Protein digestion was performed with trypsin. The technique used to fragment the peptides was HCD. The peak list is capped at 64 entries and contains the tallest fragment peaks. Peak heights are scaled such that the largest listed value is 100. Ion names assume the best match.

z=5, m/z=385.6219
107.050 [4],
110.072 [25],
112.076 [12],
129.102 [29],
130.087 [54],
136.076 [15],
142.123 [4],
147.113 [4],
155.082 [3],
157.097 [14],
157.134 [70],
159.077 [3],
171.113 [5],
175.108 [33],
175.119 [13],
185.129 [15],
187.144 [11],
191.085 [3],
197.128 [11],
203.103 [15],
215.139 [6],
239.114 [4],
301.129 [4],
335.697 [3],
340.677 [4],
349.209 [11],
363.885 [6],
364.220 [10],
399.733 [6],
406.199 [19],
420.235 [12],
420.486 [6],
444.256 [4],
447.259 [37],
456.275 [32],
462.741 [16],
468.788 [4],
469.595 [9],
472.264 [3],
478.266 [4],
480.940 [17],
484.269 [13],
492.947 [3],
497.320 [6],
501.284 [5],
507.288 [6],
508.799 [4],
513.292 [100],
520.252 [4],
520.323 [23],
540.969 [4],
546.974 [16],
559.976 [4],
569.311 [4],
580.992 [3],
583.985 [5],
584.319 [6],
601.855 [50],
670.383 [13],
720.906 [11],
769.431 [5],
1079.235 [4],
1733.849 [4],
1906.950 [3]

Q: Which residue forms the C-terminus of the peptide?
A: R, arginine.

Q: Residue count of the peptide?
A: Length: 17 residues.

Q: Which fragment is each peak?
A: 175.119 y1 +R, 444.256 y4 +PAT, 349.209 y6(2+) +PR, 399.733 y7(2+) +T, 456.275 y8(2+) +L, 520.323 y9(2+) +K, 601.855 y10(2+) +Y, 670.383 y11(2+) +H, 447.259 y11(3+), 720.906 y12(2+) +T, 480.940 y12(3+), 769.431 y13(2+) +P, 513.292 y13(3+), 546.974 y14(3+) +T, 185.129 b2 +AL, 157.134 a2, 175.108 int TT-CO, 187.144 int LT-CO, 197.128 int LT-H2O, 203.103 int TT, 215.139 int LT, 239.114 int TH, 301.129 int HY, 110.072 imm H, 136.076 imm Y

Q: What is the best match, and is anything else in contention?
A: ALTTPTHYKLTPRPATR
How sure: 0.99

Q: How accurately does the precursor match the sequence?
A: From the calculated m/z, 385.6211, an error of +2.1 ppm follows.

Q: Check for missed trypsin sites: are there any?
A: 1: after K9.

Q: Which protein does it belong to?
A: Nuclear pore complex protein Nup98-Nup96 (NUP98, P52948), residues 543 to 559.